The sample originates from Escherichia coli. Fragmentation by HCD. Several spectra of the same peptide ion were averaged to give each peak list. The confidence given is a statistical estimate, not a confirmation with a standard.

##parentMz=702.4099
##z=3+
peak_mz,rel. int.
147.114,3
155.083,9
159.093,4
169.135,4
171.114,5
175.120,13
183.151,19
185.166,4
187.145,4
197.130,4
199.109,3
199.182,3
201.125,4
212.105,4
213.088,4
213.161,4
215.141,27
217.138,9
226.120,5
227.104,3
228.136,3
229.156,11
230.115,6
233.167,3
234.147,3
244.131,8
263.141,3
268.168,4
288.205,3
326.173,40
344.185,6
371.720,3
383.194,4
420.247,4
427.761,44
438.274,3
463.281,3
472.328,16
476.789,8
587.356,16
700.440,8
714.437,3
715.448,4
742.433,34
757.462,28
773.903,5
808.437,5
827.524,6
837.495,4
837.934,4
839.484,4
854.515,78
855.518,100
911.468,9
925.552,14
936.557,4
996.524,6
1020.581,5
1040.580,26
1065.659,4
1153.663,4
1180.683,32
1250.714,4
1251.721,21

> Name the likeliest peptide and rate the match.
MLIRVEIPIDAPGIDALLR (prob. 99%)

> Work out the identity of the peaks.
y1: 175.120
y2: 288.205
y4: 472.328
y5: 587.356
y6: 700.440
y7: 757.462
y8: 854.515
y8^2+: 427.761
y9: 925.552
y9^2+: 463.281
y10: 1040.580
y11: 1153.663
y12: 1250.714
b6: 742.433
b6^2+: 371.720
b7: 855.518
b8^2+: 476.789
b9: 1065.659
b10: 1180.683
b11: 1251.721
a2: 217.138
a6: 714.437
a7: 827.524
int(PG): 155.083
int(GI): 171.114
int(APG): 226.120
int(PGI): 268.168
int(PID): 326.173
int(PGID): 383.194

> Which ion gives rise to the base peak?
Ion: b7. m/z: 855.518. Corresponds to the first 7 residues (MLIRVEI), charge 1+.

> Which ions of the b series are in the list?
b6, b7, b8, b9, b10 and b11.